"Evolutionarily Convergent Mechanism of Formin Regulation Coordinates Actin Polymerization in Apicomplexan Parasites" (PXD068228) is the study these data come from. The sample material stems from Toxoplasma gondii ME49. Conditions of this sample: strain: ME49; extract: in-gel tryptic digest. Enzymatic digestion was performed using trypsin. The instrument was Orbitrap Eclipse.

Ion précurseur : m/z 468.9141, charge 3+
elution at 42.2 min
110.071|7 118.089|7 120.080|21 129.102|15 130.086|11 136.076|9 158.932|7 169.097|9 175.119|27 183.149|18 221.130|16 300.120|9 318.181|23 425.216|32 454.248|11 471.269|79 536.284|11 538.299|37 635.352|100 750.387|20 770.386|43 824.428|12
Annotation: y1+ +R at 175.119 | y3+ +SY at 425.216 | y4+ +L at 538.299 | y5+ +P at 635.352 | y5++ at 318.181 | y6+ +D at 750.387 | b4+ at 471.269 | b7+ +PSD at 770.386 | b4-NH3+ at 454.248 | internal PSD at 300.120 | imm. Y at 136.076
Interpretation: SRLNPSDPLSYR, near certain, 99%
Modified residues: none | Monoisotopic mass: 1403.7157 Da | Error: +3.4 ppm | Share of listed intensity explained: 75% | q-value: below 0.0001 | Protein: Uncharacterized protein (TGME49_217510, S8G8Y2) | Protein's organism: Toxoplasma gondii | Neutral mass: 1403.720 Da | Order taken from the database: S1-N4, P5-S6, S10-Y11